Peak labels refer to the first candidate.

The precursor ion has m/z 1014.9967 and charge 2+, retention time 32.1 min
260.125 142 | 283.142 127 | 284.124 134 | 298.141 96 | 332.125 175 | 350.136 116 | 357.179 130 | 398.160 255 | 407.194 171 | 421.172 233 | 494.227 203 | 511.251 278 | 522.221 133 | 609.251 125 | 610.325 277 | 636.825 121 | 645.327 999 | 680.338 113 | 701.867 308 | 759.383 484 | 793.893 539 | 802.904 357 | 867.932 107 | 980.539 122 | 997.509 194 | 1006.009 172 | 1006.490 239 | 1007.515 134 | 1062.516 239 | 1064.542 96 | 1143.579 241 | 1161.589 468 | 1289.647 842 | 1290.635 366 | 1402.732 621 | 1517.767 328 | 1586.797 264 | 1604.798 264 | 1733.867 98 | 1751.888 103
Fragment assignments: 283.142 [b3+], 398.160 [b4+], 511.251 [b5+], 610.325 [b6+], 1062.516 [b10+], 1161.589 [b11+], 1289.647 [b12+], 645.327 [b12++], 1402.732 [b13+], 701.867 [b13++], 1517.767 [b14+], 759.383 [b14++], 1604.798 [b15+], 802.904 [b15++], 1751.888 [b16+], 260.125 [y3-H2O+], 407.194 [y4-H2O+], 609.251 [y6-H2O+], 494.227 [b5-NH3+], 1143.579 [b11-H2O+], 636.825 [b12-NH3++], 1586.797 [b15-H2O+], 793.893 [b15-H2O++], 1733.867 [b16-H2O+], 867.932 [b16-NH3++], 1006.009 [prec-H2O++], 1006.490 [prec-NH3++], 284.124 [internal PAD], 332.125 [internal DSF-H2O], 350.136 [internal DSF], 357.179 [internal QID], 421.172 [internal DSFA]
Peptide candidates:
1. NPADLVIDHSVQIDSFATS - very strong, 99%
Mass error: -0.6 ppm
Share of listed intensity explained: 88%
Bond coverage: 11 of 18
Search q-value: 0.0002
Taxon: Myxococcus xanthus
Specificity: one end was not made by the enzyme

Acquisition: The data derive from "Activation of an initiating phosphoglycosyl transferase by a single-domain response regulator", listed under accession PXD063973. This sample is of Myxococcus xanthus DK 1622 origin. Sample conditions: strain: DK1622 background; material: cells. Protease for the digest: trypsin. The instrument was Orbitrap Exploris 480, and the fragmentation method was HCD.